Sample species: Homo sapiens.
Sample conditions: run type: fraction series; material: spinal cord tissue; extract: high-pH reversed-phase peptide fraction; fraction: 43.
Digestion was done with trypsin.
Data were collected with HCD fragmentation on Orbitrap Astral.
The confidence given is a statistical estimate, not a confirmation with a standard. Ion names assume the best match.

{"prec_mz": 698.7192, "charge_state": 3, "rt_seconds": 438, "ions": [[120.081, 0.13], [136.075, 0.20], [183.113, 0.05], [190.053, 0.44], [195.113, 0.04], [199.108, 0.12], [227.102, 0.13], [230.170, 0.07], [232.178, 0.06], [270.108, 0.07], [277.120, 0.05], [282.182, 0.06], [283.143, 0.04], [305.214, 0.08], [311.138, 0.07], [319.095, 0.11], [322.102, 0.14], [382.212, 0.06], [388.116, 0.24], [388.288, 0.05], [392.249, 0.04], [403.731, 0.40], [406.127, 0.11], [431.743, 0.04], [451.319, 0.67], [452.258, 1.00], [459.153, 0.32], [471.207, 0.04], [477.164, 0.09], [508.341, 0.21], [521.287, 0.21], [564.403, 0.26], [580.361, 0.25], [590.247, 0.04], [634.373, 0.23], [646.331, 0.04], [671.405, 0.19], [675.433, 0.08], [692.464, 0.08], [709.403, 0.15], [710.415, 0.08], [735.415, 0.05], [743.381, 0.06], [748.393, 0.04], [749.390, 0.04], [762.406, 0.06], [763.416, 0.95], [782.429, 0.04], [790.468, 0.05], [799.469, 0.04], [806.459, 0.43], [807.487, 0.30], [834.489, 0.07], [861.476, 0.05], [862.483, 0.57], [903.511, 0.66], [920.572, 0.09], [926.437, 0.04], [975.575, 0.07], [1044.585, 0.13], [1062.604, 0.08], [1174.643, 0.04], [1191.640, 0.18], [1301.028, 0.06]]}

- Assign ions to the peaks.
  451.32: y1 +K(+304.21)
580.36: y2 +E
709.40: y3 +E
806.46: y4 +P
403.73: y4²⁺
903.51: y5 +P
452.26: y5²⁺
392.25: b1 +(+304.21)-S
521.29: b2 +E
634.37: b3 +I
763.42: b4 +E
862.48: b5 +V
975.58: b6 +I
1062.60: b7 +S
1191.64: b8 +E
1044.59: b7-H2O
735.42: a4
834.49: a5
195.11: PP internal
199.11: EP-CO internal
227.10: EP internal
305.21: whole tag

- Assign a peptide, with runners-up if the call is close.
  (+304.21)-SEIEVISEPPEEK(+304.21), probability 0.99